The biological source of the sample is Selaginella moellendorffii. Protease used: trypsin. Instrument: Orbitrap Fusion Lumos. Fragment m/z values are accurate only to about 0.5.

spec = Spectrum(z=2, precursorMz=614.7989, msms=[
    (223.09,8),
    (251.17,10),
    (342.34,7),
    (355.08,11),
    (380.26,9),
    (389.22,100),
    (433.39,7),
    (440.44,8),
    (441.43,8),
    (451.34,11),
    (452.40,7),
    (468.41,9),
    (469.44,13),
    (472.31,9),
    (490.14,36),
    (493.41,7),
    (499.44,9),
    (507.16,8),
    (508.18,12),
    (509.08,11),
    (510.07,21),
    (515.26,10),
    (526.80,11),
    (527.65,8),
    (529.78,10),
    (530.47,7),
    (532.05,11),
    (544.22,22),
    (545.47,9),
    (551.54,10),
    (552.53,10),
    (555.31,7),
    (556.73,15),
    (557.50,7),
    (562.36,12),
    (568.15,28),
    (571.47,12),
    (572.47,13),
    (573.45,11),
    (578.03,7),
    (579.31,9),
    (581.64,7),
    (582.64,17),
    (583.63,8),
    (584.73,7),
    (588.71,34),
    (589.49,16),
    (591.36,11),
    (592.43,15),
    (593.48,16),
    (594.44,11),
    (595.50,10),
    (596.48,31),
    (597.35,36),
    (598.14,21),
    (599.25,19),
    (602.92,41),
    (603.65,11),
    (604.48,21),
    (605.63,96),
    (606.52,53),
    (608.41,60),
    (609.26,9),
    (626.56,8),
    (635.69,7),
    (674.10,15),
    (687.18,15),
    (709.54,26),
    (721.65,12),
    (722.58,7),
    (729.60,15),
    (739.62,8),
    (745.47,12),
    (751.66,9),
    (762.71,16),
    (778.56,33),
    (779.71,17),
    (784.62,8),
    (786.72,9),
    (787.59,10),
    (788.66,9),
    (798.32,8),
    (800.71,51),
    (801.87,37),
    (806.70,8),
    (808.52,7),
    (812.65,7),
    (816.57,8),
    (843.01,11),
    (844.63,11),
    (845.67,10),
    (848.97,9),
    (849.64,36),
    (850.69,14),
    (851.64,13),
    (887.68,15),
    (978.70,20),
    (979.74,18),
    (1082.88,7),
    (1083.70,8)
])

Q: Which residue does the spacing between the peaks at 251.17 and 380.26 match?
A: That is a gap of 129.09, so it matches glutamate (E) (residue mass 129.04).

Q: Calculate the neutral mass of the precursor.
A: Take the m/z, subtract 1.00728, multiply what remains by 2, and you get 1227.583 Da.

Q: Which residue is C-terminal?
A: Lysine [K].

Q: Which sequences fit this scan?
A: SYEAGIGVM(ox)GTK
Estimated confidence: almost certain, 99%

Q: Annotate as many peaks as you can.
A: 551.54 is y5, 608.41 is y6, 721.65 is y7, 778.56 is y8, 849.64 is y9, 978.70 is y10, 490.14 is y10 2+, 571.47 is y11 2+, 251.17 is b2, 380.26 is b3, 451.34 is b4, 508.18 is b5, 433.39 is b4-H2O, 223.09 is a2, 605.63 is precursor-H2O 2+, 609.26 is y6 isotope, 722.58 is y7 isotope, 779.71 is y8 isotope, 850.69 is y9 isotope